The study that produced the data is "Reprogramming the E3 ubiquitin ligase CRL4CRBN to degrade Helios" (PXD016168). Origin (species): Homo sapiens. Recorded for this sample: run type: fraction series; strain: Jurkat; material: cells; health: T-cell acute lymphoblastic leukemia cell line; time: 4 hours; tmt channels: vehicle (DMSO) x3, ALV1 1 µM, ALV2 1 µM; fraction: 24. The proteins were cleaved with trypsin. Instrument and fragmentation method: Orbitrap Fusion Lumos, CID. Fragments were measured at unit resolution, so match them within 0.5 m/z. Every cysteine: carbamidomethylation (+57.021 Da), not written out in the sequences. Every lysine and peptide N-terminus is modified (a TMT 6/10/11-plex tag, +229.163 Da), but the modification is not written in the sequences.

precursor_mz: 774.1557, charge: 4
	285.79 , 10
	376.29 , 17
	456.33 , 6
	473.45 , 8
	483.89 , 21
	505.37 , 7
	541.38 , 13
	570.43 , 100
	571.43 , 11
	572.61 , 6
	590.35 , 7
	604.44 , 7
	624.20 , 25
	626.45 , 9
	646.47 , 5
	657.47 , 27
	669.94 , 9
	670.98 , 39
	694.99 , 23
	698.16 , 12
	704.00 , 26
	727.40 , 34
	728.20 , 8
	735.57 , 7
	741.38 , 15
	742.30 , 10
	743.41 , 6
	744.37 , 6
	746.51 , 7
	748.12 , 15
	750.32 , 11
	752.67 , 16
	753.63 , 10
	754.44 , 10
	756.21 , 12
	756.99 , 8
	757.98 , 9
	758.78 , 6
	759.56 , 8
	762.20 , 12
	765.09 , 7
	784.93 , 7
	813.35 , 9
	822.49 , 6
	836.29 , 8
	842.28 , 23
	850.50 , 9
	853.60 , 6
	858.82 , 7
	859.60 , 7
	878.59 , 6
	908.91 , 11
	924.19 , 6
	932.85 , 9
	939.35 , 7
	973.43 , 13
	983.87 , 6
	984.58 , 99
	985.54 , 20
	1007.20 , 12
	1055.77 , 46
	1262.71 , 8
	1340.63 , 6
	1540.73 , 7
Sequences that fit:
1. MQTPPSLPPCPESAGAATTEALSPPK (probable)
Elemental formula: C129[13C]8H223N31[15N]2O43S2; Backbone bonds with an ion: 8 of 25; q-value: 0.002; Measured neutral mass: 3092.594 Da; Order not shown by the fragments: M1-T3, P4-L7, P9-C10, P11-L22
Interpreted peaks:
376.29: y1
473.45: y2
570.43: y3
285.79: y3++
657.47: y4
878.59: y16++
1007.20: y18++
1055.77: y19++
590.35: b3
984.58: b7
541.38: b8++
669.94: b10++
1262.71: b23++
456.33: y2-NH3
571.43: y3 M+1
985.54: b7 M+1